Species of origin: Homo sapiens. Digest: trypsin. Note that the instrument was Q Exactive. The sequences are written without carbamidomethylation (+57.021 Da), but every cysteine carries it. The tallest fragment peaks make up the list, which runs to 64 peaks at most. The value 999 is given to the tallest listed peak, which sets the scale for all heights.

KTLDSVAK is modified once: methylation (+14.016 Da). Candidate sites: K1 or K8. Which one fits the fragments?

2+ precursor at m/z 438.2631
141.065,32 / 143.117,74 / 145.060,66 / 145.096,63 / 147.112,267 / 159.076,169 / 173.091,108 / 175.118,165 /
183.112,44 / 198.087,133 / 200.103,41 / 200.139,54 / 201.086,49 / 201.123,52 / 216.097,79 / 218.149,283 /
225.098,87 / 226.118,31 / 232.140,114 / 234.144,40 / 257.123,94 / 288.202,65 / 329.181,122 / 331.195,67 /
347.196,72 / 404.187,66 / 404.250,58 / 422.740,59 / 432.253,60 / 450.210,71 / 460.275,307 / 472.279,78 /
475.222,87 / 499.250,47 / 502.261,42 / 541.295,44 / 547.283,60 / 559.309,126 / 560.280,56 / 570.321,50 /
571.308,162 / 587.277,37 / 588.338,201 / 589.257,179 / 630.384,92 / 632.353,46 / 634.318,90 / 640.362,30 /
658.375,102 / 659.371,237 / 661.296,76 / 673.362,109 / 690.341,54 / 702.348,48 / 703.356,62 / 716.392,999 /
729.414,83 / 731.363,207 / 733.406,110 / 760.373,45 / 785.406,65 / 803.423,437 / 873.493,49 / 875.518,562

The observation of y(1) at 147.112, y(2) at 218.149 and b(5) at 559.309 is consistent with K1 and inconsistent with K8. The modification is placed on K1, which gives K[Methyl]TLDSVAK.

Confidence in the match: 90%
Labelled peaks:
y(1)	147.112
y(2)-H2O	200.139
y(2)-NH3	201.123
y(2)	218.149
y(4)	404.250
b(4)	472.279
b(5)-H2O	541.295
b(5)	559.309
a(6)	630.384
y(6)	632.353
b(6)-H2O	640.362
b(6)	658.375
b(7)	729.414
y(7)	733.406
parent	875.518